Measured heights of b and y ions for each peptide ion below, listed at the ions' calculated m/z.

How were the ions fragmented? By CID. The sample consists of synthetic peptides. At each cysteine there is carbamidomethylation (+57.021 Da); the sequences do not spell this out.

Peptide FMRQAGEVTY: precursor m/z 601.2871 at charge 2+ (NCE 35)
<peaks>
182.081|70 <y1>
279.116|20 <b2>
283.129|410 <y2>
382.197|80 <y3>
410.692|20 <b7^2>
435.217|40 <b3>
460.226|140 <b8^2>
511.240|999 <y4>
563.276|40 <b4>
568.261|30 <y5>
634.313|90 <b5>
639.298|20 <y6>
691.334|40 <b6>
767.357|20 <y7>
820.377|310 <b7>
919.445|689 <b8>
923.458|60 <y8>
1020.493|120 <b9>
</peaks>

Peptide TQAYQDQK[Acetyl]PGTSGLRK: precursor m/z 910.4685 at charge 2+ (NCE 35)
<peaks>
301.151|40 <b3>
464.214|30 <b4>
473.319|30 <y4>
557.322|20 <y10^2>
560.352|60 <y5>
592.273|20 <b5>
614.836|30 <y11^2>
661.399|30 <y6>
678.865|30 <y12^2>
707.299|130 <b6>
718.421|40 <y7>
759.365|20 <b14^2>
760.397|130 <y13^2>
795.915|250 <y14^2>
815.473|999 <y8>
835.358|140 <b7>
837.416|30 <b15^2>
859.945|30 <y15^2>
985.579|170 <y9>
1005.464|170 <b8>
1113.637|420 <y10>
1228.664|190 <y11>
1260.585|20 <b11>
1356.723|90 <y12>
1517.723|10 <b14>
1519.786|40 <y13>
1590.823|40 <y14>
</peaks>

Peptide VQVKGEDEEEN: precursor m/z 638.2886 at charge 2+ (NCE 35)
<peaks>
228.134|260 <b2>
262.103|80 <y2>
327.203|180 <b3>
391.146|60 <y3>
443.219|70 <b8^2>
455.298|80 <b4>
507.741|180 <b9^2>
512.319|20 <b5>
520.189|40 <y4>
524.725|20 <y9^2>
572.262|999 <b10^2>
588.754|80 <y10^2>
756.389|160 <b7>
764.258|20 <y6>
821.280|240 <y7>
885.431|290 <b8>
949.375|270 <y8>
1014.474|420 <b9>
1048.443|659 <y9>
1143.516|609 <b10>
</peaks>

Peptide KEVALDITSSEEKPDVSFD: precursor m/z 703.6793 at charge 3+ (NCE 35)
<peaks>
281.113|80 <y2>
357.213|10 <b3>
368.145|90 <y3>
428.250|10 <b4>
467.214|10 <y4>
522.782|10 <b10^2>
541.334|50 <b5>
576.756|10 <y10^2>
582.241|10 <y5>
587.304|90 <b11^2>
620.272|30 <y11^2>
651.825|110 <b12^2>
656.361|20 <b6>
670.796|30 <y12^2>
679.293|120 <y6>
715.872|40 <b13^2>
769.445|40 <b7>
784.852|30 <y14^2>
807.388|90 <y7>
821.912|40 <b15^2>
870.493|40 <b8>
871.446|999 <b16^2>
914.962|849 <b17^2>
936.431|90 <y8>
957.525|30 <b9>
988.497|270 <b18^2>
990.968|30 <y18^2>
1044.557|20 <b10>
1065.474|10 <y9>
1152.505|10 <y10>
1173.600|10 <b11>
1302.642|20 <b12>
</peaks>

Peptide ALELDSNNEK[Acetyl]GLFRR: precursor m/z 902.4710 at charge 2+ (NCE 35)
<peaks>
314.171|20 <b3>
474.275|10 <y7^2>
531.296|20 <y8^2>
588.318|30 <y9^2>
631.834|999 <y10^2>
648.394|10 <y5>
689.347|30 <y11^2>
737.365|20 <b13^2>
745.889|170 <y12^2>
810.410|20 <y13^2>
818.500|80 <y6>
866.952|10 <y14^2>
986.443|20 <b9>
1473.722|20 <b13>
1629.823|50 <b14>
</peaks>

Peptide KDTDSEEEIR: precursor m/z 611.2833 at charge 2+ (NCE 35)
<peaks>
175.119|20 <y1>
244.129|80 <b2>
288.203|569 <y2>
345.177|30 <b3>
417.246|130 <y3>
460.204|300 <b4>
546.288|210 <y4>
547.236|60 <b5>
675.331|110 <y5>
676.278|90 <b6>
762.363|719 <y6>
805.321|70 <b7>
877.390|220 <y7>
934.364|509 <b8>
978.437|579 <y8>
1047.448|90 <b9>
1093.464|999 <y9>
</peaks>

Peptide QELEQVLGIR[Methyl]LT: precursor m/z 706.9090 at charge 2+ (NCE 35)
<peaks>
233.150|20 <y2>
258.108|60 <b2>
343.732|70 <y6^2>
371.193|120 <b3>
393.266|20 <y7^2>
403.266|719 <y3>
457.295|10 <y8^2>
500.235|60 <b4>
516.350|180 <y4>
521.816|20 <y9^2>
573.372|999 <y5>
578.358|30 <y10^2>
590.838|629 <b10^2>
628.294|90 <b5>
642.880|40 <y11^2>
647.380|400 <b11^2>
686.456|779 <y6>
727.362|120 <b6>
785.524|200 <y7>
840.446|230 <b7>
897.468|100 <b8>
913.583|180 <y8>
1010.552|380 <b9>
1042.625|130 <y9>
1155.710|130 <y10>
1180.668|40 <b10>
</peaks>